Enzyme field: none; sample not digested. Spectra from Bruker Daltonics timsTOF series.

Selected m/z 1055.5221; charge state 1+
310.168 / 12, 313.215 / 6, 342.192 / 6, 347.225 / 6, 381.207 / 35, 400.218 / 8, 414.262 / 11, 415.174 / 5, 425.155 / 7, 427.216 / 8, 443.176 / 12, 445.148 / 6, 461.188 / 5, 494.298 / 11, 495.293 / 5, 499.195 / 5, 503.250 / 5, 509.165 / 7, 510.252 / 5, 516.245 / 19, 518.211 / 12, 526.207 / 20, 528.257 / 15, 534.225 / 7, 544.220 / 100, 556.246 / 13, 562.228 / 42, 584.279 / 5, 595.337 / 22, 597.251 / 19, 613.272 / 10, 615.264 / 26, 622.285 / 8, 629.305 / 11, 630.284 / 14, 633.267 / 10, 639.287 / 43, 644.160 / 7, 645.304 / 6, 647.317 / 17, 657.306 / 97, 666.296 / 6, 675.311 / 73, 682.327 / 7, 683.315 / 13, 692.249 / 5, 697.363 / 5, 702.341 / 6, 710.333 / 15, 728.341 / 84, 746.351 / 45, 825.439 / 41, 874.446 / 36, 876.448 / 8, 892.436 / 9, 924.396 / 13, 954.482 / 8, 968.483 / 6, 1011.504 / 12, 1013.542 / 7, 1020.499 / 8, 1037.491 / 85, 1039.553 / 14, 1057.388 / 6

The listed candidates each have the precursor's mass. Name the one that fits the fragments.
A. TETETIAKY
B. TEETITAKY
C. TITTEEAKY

Final answer: A, TETETIAKY. Series b and y, matched ions: 11 for A, 9 for B and 8 for C.

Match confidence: firm, 99%
Ion assignments: 310.168 y2; 381.207 y3; 414.262 int TIAK; 443.176 b4-H2O; 461.188 b4; 494.298 y4; 495.293 y4 isotope; 544.220 b5-H2O; 562.228 b5; 595.337 y5; 647.317 a6; 657.306 b6-H2O; 675.311 b6; 728.341 b7-H2O; 746.351 b7; 825.439 y7; 874.446 b8; 954.482 y8; 1037.491 prec-H2O